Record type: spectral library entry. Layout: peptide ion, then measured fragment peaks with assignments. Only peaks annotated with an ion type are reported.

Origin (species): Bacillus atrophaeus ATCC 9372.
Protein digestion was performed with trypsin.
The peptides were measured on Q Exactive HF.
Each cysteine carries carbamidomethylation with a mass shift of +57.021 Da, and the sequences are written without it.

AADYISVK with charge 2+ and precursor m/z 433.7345
72.08:10 = V immonium
84.08:13 = K-NH3 immonium
86.10:89 = L/I immonium
115.09:100 = a2
129.10:16 = y1-H2O
130.09:7 = y1-NH3
136.08:31 = Y immonium
143.08:52 = b2
147.11:19 = y1
187.07:5 = int(AD)
215.14:7 = y4-NH3(2+)
246.18:8 = y2
251.10:10 = int(DY-CO)
258.11:8 = b3
279.10:11 = int(DY)
333.21:25 = y3
392.18:6 = int(DYI)
446.29:13 = y4
609.36:15 = y5
724.39:19 = y6
Chance of being right: 99%